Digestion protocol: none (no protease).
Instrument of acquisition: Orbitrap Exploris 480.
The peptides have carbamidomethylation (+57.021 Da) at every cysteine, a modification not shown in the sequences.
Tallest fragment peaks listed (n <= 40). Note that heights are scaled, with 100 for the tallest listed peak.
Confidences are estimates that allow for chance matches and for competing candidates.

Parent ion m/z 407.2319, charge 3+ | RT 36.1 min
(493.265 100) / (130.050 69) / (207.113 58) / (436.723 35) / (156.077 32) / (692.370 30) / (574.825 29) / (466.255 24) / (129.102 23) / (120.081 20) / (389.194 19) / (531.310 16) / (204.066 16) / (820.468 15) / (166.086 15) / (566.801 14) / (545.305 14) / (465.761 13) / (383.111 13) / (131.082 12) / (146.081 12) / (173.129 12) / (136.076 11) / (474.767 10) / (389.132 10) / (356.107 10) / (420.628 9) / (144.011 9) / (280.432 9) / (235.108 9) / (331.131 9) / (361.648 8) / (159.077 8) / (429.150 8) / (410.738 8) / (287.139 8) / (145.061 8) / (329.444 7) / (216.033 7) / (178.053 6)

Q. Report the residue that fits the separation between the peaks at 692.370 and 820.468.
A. The interval measures 128.098 and matches lysine (K), residue mass 128.095.

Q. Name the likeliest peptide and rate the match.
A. ASIQKFGERAL (99%)

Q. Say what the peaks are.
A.
- imm F, 120.081
- a2, 131.082
- b2, 159.077
- y7^2, 410.738
- y8-18^2, 465.761
- y8-17^2, 466.255
- y8^2, 474.767
- y9^2, 531.310
- y5, 545.305
- y10^2, 574.825
- y6, 692.370
- y7, 820.468

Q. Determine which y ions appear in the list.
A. y5, y6, y7, y8, y9 and y10.